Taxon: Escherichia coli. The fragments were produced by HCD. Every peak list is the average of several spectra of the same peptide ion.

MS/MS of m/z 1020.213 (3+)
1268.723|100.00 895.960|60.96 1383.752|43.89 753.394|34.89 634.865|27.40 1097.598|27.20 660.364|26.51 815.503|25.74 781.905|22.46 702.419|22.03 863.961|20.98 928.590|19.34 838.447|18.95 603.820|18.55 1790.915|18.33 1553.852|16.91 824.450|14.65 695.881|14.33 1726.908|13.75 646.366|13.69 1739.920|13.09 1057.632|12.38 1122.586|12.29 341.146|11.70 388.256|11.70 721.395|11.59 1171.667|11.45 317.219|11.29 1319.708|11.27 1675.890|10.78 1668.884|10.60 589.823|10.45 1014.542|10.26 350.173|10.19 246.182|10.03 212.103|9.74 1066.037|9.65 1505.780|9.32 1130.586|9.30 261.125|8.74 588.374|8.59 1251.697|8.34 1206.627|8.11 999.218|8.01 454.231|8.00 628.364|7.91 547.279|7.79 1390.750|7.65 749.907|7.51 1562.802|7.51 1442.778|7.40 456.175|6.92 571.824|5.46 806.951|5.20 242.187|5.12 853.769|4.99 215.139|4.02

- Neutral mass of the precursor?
  3057.617 Da, from (m/z − 1.00728) × 3.

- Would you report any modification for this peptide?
  Yes, list oxidation on M8.

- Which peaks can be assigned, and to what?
  246.182 y2 +VK
317.219 y3 +A
388.256 y4 +A
588.374 y6 +SL
702.419 y7 +N
815.503 y8 +L
928.590 y9 +L
1057.632 y10 +E
1171.667 y11 +N
1268.723 y12 +P
634.865 y12^2
1383.752 y13 +D
1553.852 y15 +GI
1668.884 y16 +D
1739.920 y17 +A
242.187 b2 +KL
547.279 b8^2
1206.627 b9 +L
603.820 b9^2
1319.708 b10 +I
660.364 b10^2
1390.750 b11 +A
695.881 b11^2
1505.780 b12 +D
753.394 b12^2
1562.802 b13 +G
781.905 b13^2
1675.890 b14 +I
838.447 b14^2
1790.915 b15 +D
895.960 b15^2
1066.037 b18^2 +PNE
1251.697 y12-NH3
1726.908 b15-CH4SO
1014.542 prec-NH3^3
212.103 internal PN
261.125 internal M(+15.99)L
341.146 internal PNE
454.231 internal PNEL
456.175 internal DPNE

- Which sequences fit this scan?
  KLQQYREM(+15.99)LIADGIDPNELLNSLAAVK, high, 99%

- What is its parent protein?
  DNA-binding protein H-NS (hns, P0ACF8), residues 57 to 83.

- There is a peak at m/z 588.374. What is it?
  The peak at m/z 588.374 is assigned to y6, which represents the last 6 residues (SLAAVK), charge 1+.

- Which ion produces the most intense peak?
  The m/z 1268.723 peak is y12, meaning the last 12 residues (PNELLNSLAAVK), charge 1+.